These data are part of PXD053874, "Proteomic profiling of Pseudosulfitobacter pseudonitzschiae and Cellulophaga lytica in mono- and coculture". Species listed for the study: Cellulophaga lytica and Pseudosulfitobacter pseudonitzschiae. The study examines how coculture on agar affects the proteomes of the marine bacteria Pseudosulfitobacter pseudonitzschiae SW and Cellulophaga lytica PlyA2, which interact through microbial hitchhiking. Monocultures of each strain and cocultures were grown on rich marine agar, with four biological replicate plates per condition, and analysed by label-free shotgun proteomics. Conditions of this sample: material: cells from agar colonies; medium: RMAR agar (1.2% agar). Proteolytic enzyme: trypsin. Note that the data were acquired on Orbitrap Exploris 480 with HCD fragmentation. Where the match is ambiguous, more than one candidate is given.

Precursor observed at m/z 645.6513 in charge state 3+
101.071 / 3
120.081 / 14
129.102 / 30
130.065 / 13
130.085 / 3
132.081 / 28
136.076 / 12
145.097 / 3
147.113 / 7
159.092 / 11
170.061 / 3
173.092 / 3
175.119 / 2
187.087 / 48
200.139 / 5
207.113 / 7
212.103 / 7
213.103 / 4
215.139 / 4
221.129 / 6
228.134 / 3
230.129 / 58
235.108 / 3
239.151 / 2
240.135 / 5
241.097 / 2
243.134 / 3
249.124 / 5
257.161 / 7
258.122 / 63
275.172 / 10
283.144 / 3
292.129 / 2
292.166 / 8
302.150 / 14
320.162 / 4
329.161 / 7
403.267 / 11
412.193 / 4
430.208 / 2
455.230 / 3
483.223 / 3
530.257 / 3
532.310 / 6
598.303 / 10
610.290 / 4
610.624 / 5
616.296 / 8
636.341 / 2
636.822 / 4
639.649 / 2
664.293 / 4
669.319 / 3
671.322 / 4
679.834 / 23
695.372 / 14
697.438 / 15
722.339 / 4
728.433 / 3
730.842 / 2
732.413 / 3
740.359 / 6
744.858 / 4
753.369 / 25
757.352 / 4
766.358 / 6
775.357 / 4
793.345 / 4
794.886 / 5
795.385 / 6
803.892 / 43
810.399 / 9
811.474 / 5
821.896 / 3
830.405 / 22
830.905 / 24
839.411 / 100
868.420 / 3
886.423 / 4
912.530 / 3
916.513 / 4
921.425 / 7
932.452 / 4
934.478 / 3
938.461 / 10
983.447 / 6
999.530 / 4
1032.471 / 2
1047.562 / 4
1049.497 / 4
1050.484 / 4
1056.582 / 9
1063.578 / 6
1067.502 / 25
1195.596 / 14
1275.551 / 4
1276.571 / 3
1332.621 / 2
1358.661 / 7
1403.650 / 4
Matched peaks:
147.113	y(1) +K
275.172	y(2) +Q
403.267	y(3) +K
532.310	y(4) +E
695.372	y(5) +Y
810.399	y(6) +D
938.461	y(7) +Q
1067.502	y(8) +E
1195.596	y(9) +K
598.303	y(9)++
1358.661	y(10) +Y
679.834	y(10)++
753.369	y(11)++ +F
803.892	y(12)++ +T
839.411	y(13)++ +A
932.452	y(14)++ +W
258.122	b(2) +AW
329.161	b(3) +A
430.208	b(4) +T
129.102	y(1)-H2O
130.085	y(1)-NH3
257.161	y(2)-H2O
921.425	y(7)-NH3
1049.497	y(8)-H2O
1050.484	y(8)-NH3
671.322	y(10)-NH3++
744.858	y(11)-NH3++
794.886	y(12)-H2O++
795.385	y(12)-NH3++
830.405	y(13)-H2O++
830.905	y(13)-NH3++
230.129	a(2)
639.649	parent-H2O+++
145.097	internal AT-CO
173.092	internal AT
221.129	internal TF-CO
249.124	internal TF
292.166	internal YK
302.150	internal ATF-H2O
320.162	internal ATF
483.223	internal ATFY
101.071	immonium Q
120.081	immonium F
136.076	immonium Y
159.092	immonium W
Candidate: AWATFYKEQDYEKQK
Est. probability: 99%
PTMs: none | Formula: C90H127N21O27 | Theoretical neutral mass: 1933.9210 Da | Precursor mass error: +5.7 ppm | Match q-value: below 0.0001 | From protein: Redoxin domain protein (Celly_2267, F0RG96) | Protein positions: 248-262